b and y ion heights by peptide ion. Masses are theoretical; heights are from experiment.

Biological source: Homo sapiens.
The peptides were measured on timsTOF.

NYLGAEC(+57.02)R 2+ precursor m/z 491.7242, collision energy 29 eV
335.150 : 14 = y2
391.198 : 33 = b3
464.192 : 11 = y3
535.229 : 11 = y4
592.251 : 42 = y5
648.299 : 8 = b6
705.335 : 100 = y6
868.398 : 12 = y7

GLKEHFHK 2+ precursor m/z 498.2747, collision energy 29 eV
284.172 : 96 = y2
428.250 : 42 = b4
431.240 : 100 = y3
565.309 : 44 = b5
697.342 : 92 = y5
712.378 : 37 = b6
825.437 : 45 = y6
849.437 : 47 = b7

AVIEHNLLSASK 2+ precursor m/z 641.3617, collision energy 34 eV
234.145 : 50 = y2
284.197 : 66 = b3
305.182 : 93 = y3
392.214 : 69 = y4
413.239 : 53 = b4
505.298 : 91 = y5
550.298 : 89 = b5
618.382 : 27 = y6
664.341 : 62 = b6
732.425 : 93 = y7
777.425 : 28 = b7
869.484 : 86 = y8
890.509 : 59 = b8
977.541 : 25 = b9
998.527 : 16 = y9
1048.579 : 20 = b10
1111.611 : 100 = y10
1135.611 : 24 = b11

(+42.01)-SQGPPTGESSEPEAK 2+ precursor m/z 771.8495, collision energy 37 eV
315.130 : 93 = b3
444.245 : 34 = y4
667.305 : 100 = b7
933.416 : 88 = y9
970.411 : 42 = b10
1034.464 : 67 = y10
1131.516 : 87 = y11
1228.569 : 46 = y12

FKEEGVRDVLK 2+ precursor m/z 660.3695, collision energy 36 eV
276.171 : 39 = b2
359.265 : 41 = y3
405.213 : 22 = b3
474.292 : 25 = y4
534.256 : 35 = b4
690.346 : 43 = b6
729.462 : 64 = y6
786.483 : 33 = y7
846.447 : 58 = b7
915.526 : 39 = y8
961.474 : 39 = b8
1044.568 : 100 = y9
1060.542 : 39 = b9
1172.663 : 25 = y10
1173.626 : 22 = b10

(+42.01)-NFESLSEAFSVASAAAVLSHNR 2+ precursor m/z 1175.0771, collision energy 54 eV
289.162 : 35 = y2
433.172 : 47 = b3
513.253 : 100 = y4
520.204 : 85 = b4
626.337 : 49 = y5
720.320 : 24 = b6
725.405 : 38 = y6
796.442 : 21 = y7
849.362 : 31 = b7
867.480 : 45 = y8
920.400 : 67 = b8
938.517 : 65 = y9
1025.549 : 25 = y10
1067.468 : 17 = b9
1096.586 : 23 = y11
1282.686 : 23 = y13
1429.755 : 19 = y14
1500.792 : 33 = y15